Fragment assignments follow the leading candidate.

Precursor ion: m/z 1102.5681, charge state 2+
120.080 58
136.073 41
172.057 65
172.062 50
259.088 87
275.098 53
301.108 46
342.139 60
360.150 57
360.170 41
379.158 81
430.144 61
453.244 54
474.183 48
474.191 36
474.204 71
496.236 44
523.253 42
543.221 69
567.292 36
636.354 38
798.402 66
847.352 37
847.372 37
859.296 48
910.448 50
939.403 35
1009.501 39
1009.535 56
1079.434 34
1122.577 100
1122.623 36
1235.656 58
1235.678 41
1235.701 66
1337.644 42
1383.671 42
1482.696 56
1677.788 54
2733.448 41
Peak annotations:
- 496.236: y5
- 360.150: b3 +DPF
- 474.204: b4 +N
- 847.372: b7 +PFE
- 1383.671: b12
- 1482.696: b13 +V
- 798.402: b14++ +L
- 379.158: y4-H2O
- 342.139: b3-H2O
- 120.080: imm(F)
- 136.073: imm(Y)
First choice: DPFNPFELTNHAVLLVGYGT
Reliability: probable, 90%
PTMs: none
Error: +12.1 ppm
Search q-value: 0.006
Source protein: Dipeptidyl peptidase 1 (CTSC, P53634)
Location: 395-414
Protein's organism: Homo sapiens
Precursor neutral mass: 2203.122 Da
Residues whose order the peaks leave open: D1-F3, P5-E7, L8-A12, V16-T20

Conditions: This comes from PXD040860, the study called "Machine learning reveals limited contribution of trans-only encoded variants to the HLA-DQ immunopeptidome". Derived from Homo sapiens. Protease digestion: not performed. Spectra were acquired on TripleTOF 5600.